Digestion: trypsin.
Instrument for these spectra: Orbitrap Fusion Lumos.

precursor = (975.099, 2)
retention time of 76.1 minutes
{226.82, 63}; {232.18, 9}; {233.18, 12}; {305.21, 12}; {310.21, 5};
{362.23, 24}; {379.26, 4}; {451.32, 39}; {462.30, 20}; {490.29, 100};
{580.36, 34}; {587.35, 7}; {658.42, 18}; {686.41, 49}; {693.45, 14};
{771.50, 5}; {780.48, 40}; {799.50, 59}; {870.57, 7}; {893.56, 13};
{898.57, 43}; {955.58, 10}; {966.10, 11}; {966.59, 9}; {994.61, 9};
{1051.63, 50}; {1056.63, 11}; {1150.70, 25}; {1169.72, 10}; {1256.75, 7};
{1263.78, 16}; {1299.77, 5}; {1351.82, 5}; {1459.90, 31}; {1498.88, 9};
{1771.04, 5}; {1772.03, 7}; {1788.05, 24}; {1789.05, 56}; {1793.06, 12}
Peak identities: y1 (451.32), y2 (580.36), y3 (693.45), y4 (780.48), y5 (893.56), y6 (994.61), y7 (1051.63), y8 (1150.70), y9 (1263.78), y11 (1459.90), b1 (362.23), b2 (490.29), b3 (587.35), b4 (686.41), b5 (799.50), b6 (898.57), b7 (955.58), b8 (1056.63), b9 (1169.72), b10 (1256.75), b12 (1498.88), b11-H2O (1351.82), a2 (462.30), a4 (658.42), a5 (771.50), a6 (870.57), precursor-H2O++ (966.10), precursor-NH3++ (966.59), internal PVL (310.21), tag ion (305.21)
Assignment: (tmtpro)-GQPVLVGTISIEK(tmtpro)
Confidence: 99%
Modifications: a TMTpro tag on the N-terminus and a TMTpro tag on K13 | Molecular formula: C76[13C]14H155N17[15N]4O25 | Calculated mass: 1948.1854 Da | Matched intensity: 78% | Cleavages seen: 12 of 12 | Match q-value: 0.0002 | Observed mass: 1948.183 Da